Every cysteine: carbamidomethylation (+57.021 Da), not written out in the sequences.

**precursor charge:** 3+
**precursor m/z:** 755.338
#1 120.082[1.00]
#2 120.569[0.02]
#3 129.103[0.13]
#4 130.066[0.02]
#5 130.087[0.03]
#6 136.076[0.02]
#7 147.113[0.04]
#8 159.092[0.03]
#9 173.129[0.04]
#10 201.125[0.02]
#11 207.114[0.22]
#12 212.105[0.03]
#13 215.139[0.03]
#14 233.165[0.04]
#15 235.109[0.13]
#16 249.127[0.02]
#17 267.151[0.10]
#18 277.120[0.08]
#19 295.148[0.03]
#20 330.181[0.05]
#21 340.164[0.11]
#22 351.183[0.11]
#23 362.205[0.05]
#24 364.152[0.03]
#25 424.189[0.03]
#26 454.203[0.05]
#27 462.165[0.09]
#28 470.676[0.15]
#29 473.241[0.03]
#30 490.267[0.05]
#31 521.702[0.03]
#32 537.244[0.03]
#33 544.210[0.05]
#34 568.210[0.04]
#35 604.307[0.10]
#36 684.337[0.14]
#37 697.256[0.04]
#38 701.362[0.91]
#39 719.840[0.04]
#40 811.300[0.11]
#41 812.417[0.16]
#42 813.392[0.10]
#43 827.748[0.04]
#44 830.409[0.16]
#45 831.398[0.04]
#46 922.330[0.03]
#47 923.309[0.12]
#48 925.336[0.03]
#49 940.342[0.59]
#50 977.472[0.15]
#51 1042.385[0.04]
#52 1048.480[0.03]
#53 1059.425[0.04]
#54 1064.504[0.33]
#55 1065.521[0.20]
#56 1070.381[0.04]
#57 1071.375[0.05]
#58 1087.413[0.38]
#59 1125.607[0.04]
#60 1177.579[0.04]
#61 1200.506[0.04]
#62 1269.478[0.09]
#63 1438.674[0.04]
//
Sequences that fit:
- NSNHDENEFISFEPNQNTK (prob. 0.99)
PTMs: none
Theoretical neutral mass: 2262.9778 Da
Matched intensity: 81%
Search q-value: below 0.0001
Measured neutral mass: 2262.992 Da
Order not fixed by the main ion series: N1-D5, N17-T18
Annotation: 120.082 = immonium F; 701.362 = y6; 940.342 = b8; 1087.413 = b9; 1064.504 = y9; 207.114 = internal SF-CO; 830.409 = y7; 977.472 = y8; 470.676 = b8++; 684.337 = y6-NH3; 129.103 = y1-H2O; 235.109 = internal SF; 923.309 = b8-NH3; 811.300 = b7; 351.183 = y6++; 340.164 = internal PNQ; 604.307 = y5; 462.165 = b8-NH3++; 277.120 = internal EF; 490.267 = y4; 454.203 = internal PNQN; 362.205 = y3; 1071.375 = b9-NH3 13C; 544.210 = b9++; 147.113 = y1; 1070.381 = b9-NH3; 1200.506 = b10; 697.256 = b6; 1177.579 = y10; 568.210 = b5; 173.129 = internal IS-CO; 473.241 = y4-NH3; 922.330 = b8-H2O; 130.087 = y1-NH3; 364.152 = internal SFE; 212.105 = internal PN; 201.125 = internal IS

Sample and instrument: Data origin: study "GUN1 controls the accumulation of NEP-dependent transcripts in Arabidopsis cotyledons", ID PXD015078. Sample origin: Arabidopsis thaliana. Peptides were produced with trypsin as the protease. Instrument for these spectra: Q Exactive.